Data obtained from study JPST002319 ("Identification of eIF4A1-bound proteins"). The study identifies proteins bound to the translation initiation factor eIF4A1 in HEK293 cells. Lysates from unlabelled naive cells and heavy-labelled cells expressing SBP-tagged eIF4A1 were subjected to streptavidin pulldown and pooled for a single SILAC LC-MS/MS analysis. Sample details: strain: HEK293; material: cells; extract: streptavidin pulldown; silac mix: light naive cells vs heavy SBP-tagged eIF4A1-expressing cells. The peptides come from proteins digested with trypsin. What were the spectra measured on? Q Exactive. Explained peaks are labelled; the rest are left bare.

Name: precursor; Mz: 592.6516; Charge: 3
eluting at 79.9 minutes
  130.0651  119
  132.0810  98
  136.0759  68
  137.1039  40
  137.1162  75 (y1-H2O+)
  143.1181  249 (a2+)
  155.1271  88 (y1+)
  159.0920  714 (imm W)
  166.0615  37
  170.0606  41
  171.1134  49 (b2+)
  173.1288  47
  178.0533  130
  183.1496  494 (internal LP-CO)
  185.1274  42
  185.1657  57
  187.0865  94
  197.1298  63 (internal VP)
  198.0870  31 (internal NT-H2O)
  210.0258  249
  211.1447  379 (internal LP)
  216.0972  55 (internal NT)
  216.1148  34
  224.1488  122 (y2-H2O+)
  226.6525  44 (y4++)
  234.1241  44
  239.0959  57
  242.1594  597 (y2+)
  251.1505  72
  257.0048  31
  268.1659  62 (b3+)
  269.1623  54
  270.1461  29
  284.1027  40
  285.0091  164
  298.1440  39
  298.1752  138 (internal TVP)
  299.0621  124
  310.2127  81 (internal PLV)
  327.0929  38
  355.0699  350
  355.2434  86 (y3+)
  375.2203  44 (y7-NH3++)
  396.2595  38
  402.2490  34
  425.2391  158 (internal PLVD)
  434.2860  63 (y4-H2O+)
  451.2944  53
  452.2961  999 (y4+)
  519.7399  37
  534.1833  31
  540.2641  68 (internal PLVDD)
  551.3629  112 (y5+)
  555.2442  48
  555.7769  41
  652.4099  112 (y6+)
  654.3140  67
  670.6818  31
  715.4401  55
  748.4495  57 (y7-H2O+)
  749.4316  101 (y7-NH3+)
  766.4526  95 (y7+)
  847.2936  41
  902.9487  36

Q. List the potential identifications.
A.
1. GLPLVDDGGWNTVPISK[Label:13C(6)15N(2)], very high

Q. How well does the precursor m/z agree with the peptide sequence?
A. theoretical_mz=592.6521; error=-0.9 ppm.

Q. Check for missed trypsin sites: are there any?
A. None.

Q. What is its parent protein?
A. Eukaryotic translation initiation factor 4 gamma 1 (EIF4G1, Q04637), residues 1043 to 1059.